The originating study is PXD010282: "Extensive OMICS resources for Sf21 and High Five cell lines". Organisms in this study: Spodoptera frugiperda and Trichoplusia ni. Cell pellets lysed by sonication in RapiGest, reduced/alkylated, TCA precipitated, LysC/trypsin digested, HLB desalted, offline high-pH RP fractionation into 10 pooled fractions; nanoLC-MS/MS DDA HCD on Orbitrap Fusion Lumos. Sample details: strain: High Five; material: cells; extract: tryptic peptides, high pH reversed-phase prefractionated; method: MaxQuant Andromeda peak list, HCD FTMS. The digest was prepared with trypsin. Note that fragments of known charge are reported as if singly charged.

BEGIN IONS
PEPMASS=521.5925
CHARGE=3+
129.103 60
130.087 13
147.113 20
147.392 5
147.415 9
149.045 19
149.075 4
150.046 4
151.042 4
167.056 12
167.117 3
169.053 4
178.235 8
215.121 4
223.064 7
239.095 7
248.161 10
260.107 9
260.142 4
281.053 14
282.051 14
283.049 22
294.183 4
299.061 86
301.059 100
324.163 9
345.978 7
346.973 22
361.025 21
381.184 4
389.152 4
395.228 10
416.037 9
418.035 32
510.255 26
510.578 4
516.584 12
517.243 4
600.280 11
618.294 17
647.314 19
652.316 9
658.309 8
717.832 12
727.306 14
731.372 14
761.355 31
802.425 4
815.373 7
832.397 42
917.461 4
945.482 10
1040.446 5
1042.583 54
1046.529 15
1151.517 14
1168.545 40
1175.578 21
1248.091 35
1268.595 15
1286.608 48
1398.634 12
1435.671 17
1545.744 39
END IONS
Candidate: KMQETLANHDFTK, high
Modified residues: none; Calculated monoisotopic mass: 1561.7559 Da; Matched intensity: 44%; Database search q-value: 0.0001; Observed mass: 1561.756 Da; Order not fixed by the main ion series: none
Peak assignments:
- y(1)-H2O, 129.103
- y(1)-NH3, 130.087
- y(1), 147.113
- y(2), 248.161
- b(2), 260.142
- y(5)(2+), 324.163
- y(6)(2+), 381.184
- internal MQE, 389.152
- y(3), 395.228
- y(4), 510.255
- b(4), 517.243
- b(5)-H2O, 600.280
- b(5), 618.294
- y(5), 647.314
- y(11)(2+), 652.316
- b(11)(2+), 658.309
- y(12)(2+), 717.832
- b(6), 731.372
- y(6), 761.355
- b(7), 802.425
- y(7)-NH3, 815.373
- y(7), 832.397
- y(8), 945.482
- y(9), 1046.529
- b(10)-NH3, 1151.517
- b(10), 1168.545
- y(10), 1175.578
- y(11)-NH3, 1286.608
- b(12)-H2O, 1398.634